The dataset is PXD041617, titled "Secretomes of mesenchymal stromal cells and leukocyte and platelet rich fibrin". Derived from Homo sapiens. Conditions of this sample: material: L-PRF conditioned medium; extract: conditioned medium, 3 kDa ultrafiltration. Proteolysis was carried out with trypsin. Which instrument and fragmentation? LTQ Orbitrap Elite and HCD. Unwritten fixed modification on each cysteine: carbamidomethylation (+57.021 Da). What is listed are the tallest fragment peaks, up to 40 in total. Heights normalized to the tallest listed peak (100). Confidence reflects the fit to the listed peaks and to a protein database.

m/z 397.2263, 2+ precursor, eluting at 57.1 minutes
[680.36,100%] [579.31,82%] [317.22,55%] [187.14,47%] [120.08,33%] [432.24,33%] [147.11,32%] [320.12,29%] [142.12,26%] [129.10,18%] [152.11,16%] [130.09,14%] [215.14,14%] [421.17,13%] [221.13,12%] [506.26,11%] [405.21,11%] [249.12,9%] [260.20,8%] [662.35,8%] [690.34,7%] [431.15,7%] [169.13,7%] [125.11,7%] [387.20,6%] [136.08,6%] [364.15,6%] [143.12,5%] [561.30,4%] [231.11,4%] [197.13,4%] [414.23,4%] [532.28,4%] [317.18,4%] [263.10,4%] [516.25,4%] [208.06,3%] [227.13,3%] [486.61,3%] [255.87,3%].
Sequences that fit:
1. LTFDGLK | 0.99
Modified residues: none
Chemical formula: C37H60N8O11
Calculated monoisotopic mass: 792.4382 Da
Precursor error: -0.1 ppm
Matched intensity: 81%
Protein: von Willebrand factor (VWF, P04275)
Organism: Homo sapiens
Measured neutral mass: 792.438 Da
Peak annotations: 147.11 -> y1 | 260.20 -> y2 | 317.22 -> y3 | 432.24 -> y4 | 579.31 -> y5 | 680.36 -> y6 | 215.14 -> b2 | 129.10 -> y1-H2O | 130.09 -> y1-NH3 | 414.23 -> y4-H2O | 561.30 -> y5-H2O | 662.35 -> y6-H2O | 197.13 -> b2-H2O | 516.25 -> b5-H2O | 187.14 -> a2 | 221.13 -> int TF-CO | 231.11 -> int TF-H2O | 249.12 -> int TF | 263.10 -> int FD | 320.12 -> int FDG | 364.15 -> int TFD | 421.17 -> int TFDG | 120.08 -> immonium F